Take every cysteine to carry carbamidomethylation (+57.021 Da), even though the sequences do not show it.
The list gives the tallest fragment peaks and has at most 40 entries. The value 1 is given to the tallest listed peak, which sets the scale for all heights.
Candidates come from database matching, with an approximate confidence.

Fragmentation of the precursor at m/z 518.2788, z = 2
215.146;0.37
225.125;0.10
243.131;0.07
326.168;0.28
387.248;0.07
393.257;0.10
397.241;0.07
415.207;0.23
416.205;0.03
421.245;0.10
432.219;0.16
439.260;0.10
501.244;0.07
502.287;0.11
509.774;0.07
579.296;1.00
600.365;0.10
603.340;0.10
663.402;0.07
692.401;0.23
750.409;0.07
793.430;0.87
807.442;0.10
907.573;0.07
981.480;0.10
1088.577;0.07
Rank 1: EITIFQER
Certainty: strong
Also possible: nothing close
Taxon: Xenopus laevis; Neutral mass: 1034.543 Da; Residues whose order the peaks leave open: E1-I2, T3-I4, Q6-R8
Explained peaks: 432.219: y3, 579.296: y4, 793.430: y6, 243.131: b2, 225.125: b2-H2O, 326.168: b3-H2O, 439.260: b4-H2O, 509.774: prec-NH3++

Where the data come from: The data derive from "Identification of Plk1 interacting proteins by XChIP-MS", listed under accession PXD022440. The material is from Xenopus laevis. Sample details: material: chromatin immunoprecipitate from sperm nuclei replicated in egg extract; extract: formaldehyde cross-linked chromatin immunoprecipitation, in-gel tryptic digest. Proteins were cut into peptides with trypsin. Acquisition was done on TripleTOF 4600.